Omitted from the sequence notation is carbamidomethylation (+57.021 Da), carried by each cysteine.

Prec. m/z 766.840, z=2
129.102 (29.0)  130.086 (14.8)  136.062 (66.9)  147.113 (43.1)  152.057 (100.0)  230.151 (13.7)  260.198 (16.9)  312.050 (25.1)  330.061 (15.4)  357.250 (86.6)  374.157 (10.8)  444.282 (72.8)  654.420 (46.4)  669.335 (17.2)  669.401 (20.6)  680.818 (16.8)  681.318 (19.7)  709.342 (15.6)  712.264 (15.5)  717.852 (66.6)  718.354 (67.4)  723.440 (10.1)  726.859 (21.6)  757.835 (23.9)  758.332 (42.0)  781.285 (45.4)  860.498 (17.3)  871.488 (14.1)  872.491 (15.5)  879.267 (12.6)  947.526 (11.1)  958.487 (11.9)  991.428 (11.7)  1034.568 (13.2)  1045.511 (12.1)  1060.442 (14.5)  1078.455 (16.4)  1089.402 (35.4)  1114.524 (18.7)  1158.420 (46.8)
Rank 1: GDNNSSHS[Phospho]PISPLK
Posterior probability: 99%
Could also be: -
Calculated monoisotopic mass: 1531.6668 Da; Matched intensity: 70%; Bonds covered: 9 of 13; Neutral mass: 1531.665 Da; Order not shown by the fragments: G1-D2, N3-S5, P9-I10
Annotation:
129.10 y1-H2O
130.09 y1-NH3
147.11 y1
260.20 y2
357.25 y3
444.28 y4
654.42 y6
680.82 y12++
681.32 y12++ isotope
712.26 b7
717.85 p-H3PO4++
718.35 p-H3PO4++ isotope
723.44 y7-H3PO4
757.84 p-H2O++
758.33 p-NH3++
781.29 b8-H3PO4
860.50 y8-H3PO4
879.27 b8
947.53 y9-H3PO4
958.49 y8
991.43 b10-H3PO4
1034.57 y10-H3PO4
1045.51 y9
1078.46 b11-H3PO4
1089.40 b10
1114.52 y10-H2O
1158.42 b11-H2O

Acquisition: Species listed for the study: Saccharomyces cerevisiae and Homo sapiens. Sample details: extract: phosphopeptides (Fe(III)-IMAC enrichment). MS instrument: Orbitrap Fusion Lumos.